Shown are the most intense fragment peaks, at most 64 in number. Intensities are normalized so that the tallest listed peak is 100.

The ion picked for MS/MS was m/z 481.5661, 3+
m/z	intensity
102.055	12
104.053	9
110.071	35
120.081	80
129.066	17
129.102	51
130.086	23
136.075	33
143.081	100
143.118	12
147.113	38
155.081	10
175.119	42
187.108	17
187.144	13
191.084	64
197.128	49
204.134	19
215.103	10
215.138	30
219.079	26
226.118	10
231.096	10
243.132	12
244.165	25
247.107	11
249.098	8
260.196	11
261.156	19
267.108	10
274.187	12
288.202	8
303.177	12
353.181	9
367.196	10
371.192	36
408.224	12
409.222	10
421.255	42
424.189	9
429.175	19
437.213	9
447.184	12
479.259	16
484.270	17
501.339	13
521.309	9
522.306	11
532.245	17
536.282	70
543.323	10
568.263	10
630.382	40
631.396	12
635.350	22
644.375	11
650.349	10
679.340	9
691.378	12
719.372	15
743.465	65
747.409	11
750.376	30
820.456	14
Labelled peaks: 120.08 = immonium F | 536.28 = y(4)+ | 421.26 = y(3)+ | 175.12 = y(1)+ | 136.08 = immonium Y | 750.38 = y(6)+ | 635.35 = y(5)+ | 102.06 = a(1)+ | 274.19 = y(2)+ | 447.18 = b(4)-H2O+
Top hit: EYATEVDVDFVR
Estimated confidence: very high
Modifications: none; Chemical formula: C64H95N15O23; Monoisotopic mass: 1441.6725 Da; Precursor error: +2.7 ppm; Cleavages seen: 6 of 11; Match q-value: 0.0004; Order not fixed by the main ion series: E1-V6

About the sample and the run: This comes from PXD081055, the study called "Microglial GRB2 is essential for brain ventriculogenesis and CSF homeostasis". The specimen is from Mus musculus. Conditions of this sample: material: whole brain; genotype: microglia-specific Grb2 knockout (Cx3cr1-Cre Grb2 fl/fl); health: hydrocephalus. The protein sample was treated with trypsin for digestion. MS2 spectra: HCD, acquired on Q Exactive Plus.